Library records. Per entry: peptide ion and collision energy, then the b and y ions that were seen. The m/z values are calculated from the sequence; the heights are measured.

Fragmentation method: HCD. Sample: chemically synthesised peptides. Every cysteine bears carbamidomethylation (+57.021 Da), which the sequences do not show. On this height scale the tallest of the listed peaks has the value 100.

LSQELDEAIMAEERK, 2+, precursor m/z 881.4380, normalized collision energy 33
  x=147.113 h=16 annotation=y1
  x=201.123 h=7 annotation=b2
  x=303.214 h=20 annotation=y2
  x=329.182 h=7 annotation=b3
  x=432.257 h=18 annotation=y3
  x=458.225 h=43 annotation=b4
  x=561.299 h=10 annotation=y4
  x=632.336 h=38 annotation=y5
  x=763.377 h=74 annotation=y6
  x=824.896 h=8 annotation=y14(2+)
  x=876.461 h=41 annotation=y7
  x=886.415 h=6 annotation=b8
  x=947.498 h=50 annotation=y8
  x=1076.541 h=66 annotation=y9
  x=1191.567 h=100 annotation=y10
  x=1304.651 h=50 annotation=y11
  x=1433.694 h=31 annotation=y12

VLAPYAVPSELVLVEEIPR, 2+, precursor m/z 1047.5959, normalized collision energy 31
  x=175.119 h=1 annotation=y1
  x=213.160 h=29 annotation=b2
  x=272.172 h=3 annotation=y2
  x=284.197 h=3 annotation=b3
  x=385.256 h=2 annotation=y3
  x=514.298 h=2 annotation=y4
  x=544.313 h=3 annotation=b5
  x=615.350 h=12 annotation=b6
  x=690.890 h=2 annotation=y12(2+)
  x=714.419 h=7 annotation=b7
  x=740.424 h=2 annotation=y13(2+)
  x=742.409 h=2 annotation=y6
  x=855.493 h=5 annotation=y7
  x=906.001 h=6 annotation=y16(2+)
  x=941.520 h=2 annotation=y17(2+)
  x=954.562 h=2 annotation=y8
  x=1067.646 h=3 annotation=y9
  x=1196.688 h=1 annotation=y10
  x=1283.721 h=3 annotation=y11
  x=1380.773 h=100 annotation=y12
  x=1479.842 h=10 annotation=y13
  x=1550.879 h=7 annotation=y14
  x=1713.942 h=2 annotation=y15
  x=1810.995 h=4 annotation=y16

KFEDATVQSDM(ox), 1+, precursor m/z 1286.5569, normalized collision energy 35
  x=166.053 h=15 annotation=y1
  x=276.171 h=14 annotation=b2
  x=281.080 h=15 annotation=y2
  x=368.112 h=21 annotation=y3
  x=405.213 h=35 annotation=b3
  x=496.171 h=26 annotation=y4
  x=520.240 h=60 annotation=b4
  x=591.277 h=53 annotation=b5
  x=595.239 h=9 annotation=y5
  x=692.325 h=64 annotation=b6
  x=696.287 h=5 annotation=y6
  x=767.324 h=5 annotation=y7
  x=791.393 h=100 annotation=b7
  x=919.452 h=49 annotation=b8
  x=1006.484 h=14 annotation=b9
  x=1011.394 h=2 annotation=y9
  x=1121.511 h=28 annotation=b10

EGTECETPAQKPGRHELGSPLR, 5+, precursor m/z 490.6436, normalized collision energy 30
  x=175.119 h=6 annotation=y1
  x=187.071 h=2 annotation=b2
  x=193.132 h=3 annotation=y3(2+)
  x=288.119 h=1 annotation=b3
  x=288.203 h=1 annotation=y2
  x=385.256 h=6 annotation=y3
  x=406.895 h=3 annotation=y11(3+)
  x=417.162 h=3 annotation=b4
  x=449.593 h=1 annotation=y12(3+)
  x=454.751 h=1 annotation=y8(2+)
  x=472.288 h=1 annotation=y4
  x=492.279 h=2 annotation=y13(3+)
  x=515.958 h=12 annotation=y14(3+)
  x=529.309 h=7 annotation=y5
  x=548.309 h=100 annotation=y15(3+)
  x=561.312 h=3 annotation=y10(2+)
  x=577.192 h=2 annotation=b5
  x=581.992 h=14 annotation=y16(3+)
  x=609.839 h=49 annotation=y11(2+)
  x=625.006 h=2 annotation=y17(3+)
  x=642.393 h=3 annotation=y6
  x=673.886 h=15 annotation=y12(2+)
  x=678.350 h=2 annotation=y18(3+)
  x=706.235 h=4 annotation=b6
  x=737.916 h=11 annotation=y13(2+)
  x=771.436 h=1 annotation=y7
  x=773.434 h=8 annotation=y14(2+)
  x=821.960 h=1 annotation=y15(2+)
  x=908.495 h=1 annotation=y8

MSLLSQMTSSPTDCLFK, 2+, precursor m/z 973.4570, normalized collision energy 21
  x=332.164 h=59 annotation=b3
  x=445.248 h=38 annotation=b4
  x=567.296 h=32 annotation=y4
  x=660.339 h=43 annotation=b6
  x=791.379 h=83 annotation=b7
  x=864.421 h=27 annotation=y15(2+)
  x=880.423 h=100 annotation=y7
  x=967.455 h=91 annotation=y8
  x=1054.487 h=68 annotation=y9
  x=1155.535 h=94 annotation=y10
  x=1286.576 h=76 annotation=y11
  x=1414.634 h=26 annotation=y12
  x=1501.666 h=85 annotation=y13

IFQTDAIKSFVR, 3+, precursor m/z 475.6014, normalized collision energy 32
  x=175.119 h=100 annotation=y1
  x=261.160 h=38 annotation=b2
  x=318.695 h=9 annotation=y5(2+)
  x=375.237 h=23 annotation=y6(2+)
  x=410.756 h=18 annotation=y7(2+)
  x=468.269 h=10 annotation=y8(2+)
  x=508.288 h=63 annotation=y4
  x=518.793 h=50 annotation=y9(2+)
  x=582.822 h=54 annotation=y10(2+)
  x=636.383 h=84 annotation=y5
  x=656.356 h=60 annotation=y11(2+)
  x=749.467 h=51 annotation=y6
  x=820.504 h=32 annotation=y7
  x=935.531 h=44 annotation=y8
  x=1036.579 h=67 annotation=y9

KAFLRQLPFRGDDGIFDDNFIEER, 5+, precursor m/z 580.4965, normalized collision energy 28
  x=175.119 h=28 annotation=y1
  x=273.648 h=9 annotation=y4(2+)
  x=304.162 h=26 annotation=y2
  x=429.271 h=4 annotation=b7(2+)
  x=433.204 h=100 annotation=y3
  x=515.616 h=5 annotation=b13(3+)
  x=534.623 h=8 annotation=b14(3+)
  x=546.288 h=72 annotation=y4
  x=659.683 h=16 annotation=b17(3+)
  x=693.357 h=30 annotation=y5
  x=698.025 h=15 annotation=b18(3+)
  x=715.407 h=14 annotation=b12(2+)
  x=736.039 h=9 annotation=b19(3+)
  x=772.920 h=11 annotation=b13(2+)
  x=801.431 h=45 annotation=b14(2+)
  x=857.973 h=44 annotation=b15(2+)
  x=931.507 h=10 annotation=b16(2+)
  x=989.021 h=6 annotation=b17(2+)
  x=1046.534 h=16 annotation=b18(2+)
  x=1103.556 h=7 annotation=b19(2+)

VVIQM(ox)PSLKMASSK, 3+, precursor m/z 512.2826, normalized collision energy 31
  x=147.113 h=54 annotation=y1
  x=199.144 h=54 annotation=b2
  x=234.145 h=11 annotation=y2
  x=312.228 h=3 annotation=b3
  x=321.177 h=15 annotation=y3
  x=326.178 h=3 annotation=y6(2+)
  x=392.214 h=4 annotation=y4
  x=474.763 h=16 annotation=y9(2+)
  x=523.254 h=7 annotation=y5
  x=548.280 h=47 annotation=y10(2+)
  x=587.322 h=2 annotation=b5
  x=612.310 h=34 annotation=y11(2+)
  x=651.349 h=15 annotation=y6
  x=668.852 h=100 annotation=y12(2+)
  x=694.867 h=3 annotation=b13(2+)
  x=718.386 h=21 annotation=y13(2+)
  x=851.466 h=4 annotation=y8
  x=948.518 h=60 annotation=y9
  x=1095.554 h=18 annotation=y10

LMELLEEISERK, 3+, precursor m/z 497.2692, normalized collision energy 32
  x=147.113 h=4 annotation=y1
  x=152.111 h=1 annotation=y2(2+)
  x=245.132 h=25 annotation=b2
  x=260.148 h=1 annotation=y4(2+)
  x=303.214 h=15 annotation=y2
  x=316.690 h=5 annotation=y5(2+)
  x=374.174 h=42 annotation=b3
  x=381.211 h=5 annotation=y6(2+)
  x=432.257 h=8 annotation=y3
  x=445.733 h=13 annotation=y7(2+)
  x=487.258 h=9 annotation=b4
  x=502.275 h=51 annotation=y8(2+)
  x=519.289 h=72 annotation=y4
  x=558.817 h=41 annotation=y9(2+)
  x=600.343 h=1 annotation=b5
  x=623.338 h=66 annotation=y10(2+)
  x=632.373 h=50 annotation=y5
  x=688.858 h=46 annotation=y11(2+)
  x=761.415 h=72 annotation=y6
  x=858.428 h=1 annotation=b7
  x=890.458 h=100 annotation=y7
  x=1003.542 h=59 annotation=y8
  x=1116.626 h=14 annotation=y9
  x=1245.668 h=1 annotation=y10

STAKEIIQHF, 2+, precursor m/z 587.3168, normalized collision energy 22
  x=166.086 h=17 annotation=y1
  x=303.145 h=44 annotation=y2
  x=431.204 h=17 annotation=y3
  x=457.758 h=8 annotation=y7(2+)
  x=493.277 h=18 annotation=y8(2+)
  x=504.777 h=100 annotation=b9(2+)
  x=517.262 h=11 annotation=b5
  x=544.288 h=18 annotation=y4
  x=630.346 h=17 annotation=b6
  x=657.372 h=10 annotation=y5
  x=743.430 h=15 annotation=b7
  x=786.414 h=32 annotation=y6
  x=871.488 h=38 annotation=b8
  x=914.509 h=8 annotation=y7
  x=985.547 h=8 annotation=y8

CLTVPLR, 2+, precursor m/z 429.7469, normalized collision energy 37
  x=175.119 h=45 annotation=y1
  x=274.122 h=11 annotation=b2
  x=288.203 h=3 annotation=y2
  x=375.170 h=8 annotation=b3
  x=385.256 h=66 annotation=y3
  x=484.324 h=22 annotation=y4
  x=585.372 h=100 annotation=y5
  x=698.456 h=13 annotation=y6

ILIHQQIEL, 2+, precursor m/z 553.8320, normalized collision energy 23
  x=132.102 h=29 annotation=y1
  x=227.175 h=15 annotation=b2
  x=261.145 h=23 annotation=y2
  x=367.221 h=21 annotation=b6(2+)
  x=374.229 h=6 annotation=y3
  x=423.763 h=26 annotation=b7(2+)
  x=477.318 h=4 annotation=b4
  x=488.285 h=64 annotation=b8(2+)
  x=605.377 h=7 annotation=b5
  x=630.346 h=3 annotation=y5
  x=733.436 h=62 annotation=b6
  x=767.405 h=4 annotation=y6
  x=846.520 h=100 annotation=b7
  x=880.489 h=16 annotation=y7
  x=975.562 h=63 annotation=b8
  x=993.573 h=5 annotation=y8

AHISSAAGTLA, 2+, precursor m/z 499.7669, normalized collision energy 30
  x=203.139 h=72 annotation=y2
  x=209.103 h=32 annotation=b2
  x=304.187 h=3 annotation=y3
  x=319.666 h=10 annotation=b7(2+)
  x=322.187 h=27 annotation=b3
  x=348.177 h=11 annotation=b8(2+)
  x=398.701 h=23 annotation=b9(2+)
  x=409.219 h=10 annotation=b4
  x=432.245 h=47 annotation=y5
  x=496.251 h=7 annotation=b5
  x=567.289 h=38 annotation=b6
  x=638.326 h=44 annotation=b7
  x=677.346 h=4 annotation=y8
  x=695.347 h=53 annotation=b8
  x=796.395 h=100 annotation=b9